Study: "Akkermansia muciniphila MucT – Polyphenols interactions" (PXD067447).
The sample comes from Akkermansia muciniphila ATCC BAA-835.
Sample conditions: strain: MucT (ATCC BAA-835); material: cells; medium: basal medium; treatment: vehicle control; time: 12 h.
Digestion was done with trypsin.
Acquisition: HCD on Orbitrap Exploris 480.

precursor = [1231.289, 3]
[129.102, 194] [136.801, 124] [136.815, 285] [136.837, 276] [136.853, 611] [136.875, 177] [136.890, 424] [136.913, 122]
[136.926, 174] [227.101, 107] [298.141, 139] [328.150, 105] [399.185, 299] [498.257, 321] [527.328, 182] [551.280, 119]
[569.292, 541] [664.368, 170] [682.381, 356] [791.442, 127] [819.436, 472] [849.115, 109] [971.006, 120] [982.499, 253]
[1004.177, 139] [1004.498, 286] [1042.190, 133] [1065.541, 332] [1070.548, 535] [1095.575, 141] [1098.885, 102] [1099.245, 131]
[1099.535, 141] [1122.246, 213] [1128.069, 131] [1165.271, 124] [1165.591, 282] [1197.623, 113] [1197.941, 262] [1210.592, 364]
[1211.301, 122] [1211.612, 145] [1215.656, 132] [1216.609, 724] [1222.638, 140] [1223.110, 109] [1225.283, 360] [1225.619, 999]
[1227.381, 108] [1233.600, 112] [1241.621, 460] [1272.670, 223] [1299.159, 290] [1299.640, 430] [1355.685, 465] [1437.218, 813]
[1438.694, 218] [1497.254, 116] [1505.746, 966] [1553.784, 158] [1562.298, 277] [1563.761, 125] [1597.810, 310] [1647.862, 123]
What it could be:
  TPEAVALHYIDNLDAKLEMFRGAYETSEALAPR (confidence 90%)
Calculated mass: 3690.8352 Da
Share of listed intensity explained: 57%
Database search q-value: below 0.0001
Neutral mass: 3690.845 Da
Annotated peaks:
| m/z | ion |
|---|---|
| 1225.619 | p-NH3+++ |
| 1505.746 | y26++ |
| 1437.218 | y25++ |
| 569.292 | b6 |
| 1070.548 | y19++ |
| 819.436 | b8 |
| 1355.685 | y24++ |
| 1241.621 | y22++ |
| 1210.592 | b11 |
| 1225.283 | p-H2O+++ |
| 682.381 | b7 |
| 498.257 | b5 |
| 1597.810 | y28++ |
| 399.185 | b4 |
| 1299.159 | y23++ |
| 1562.298 | y27++ |
| 982.499 | b9 |
| 1122.246 | y30+++ |
| 527.328 | y5 |
| 664.368 | b7-H2O |
| 1553.784 | y27-NH3++ |
| 1095.575 | b10 |
| 298.141 | PEA internal |
| 1128.069 | y20++ |
| 791.442 | a8 |
| 551.280 | b6-H2O |
| 1497.254 | y26-NH3++ |
| 227.101 | PE internal |
| 328.150 | b3 |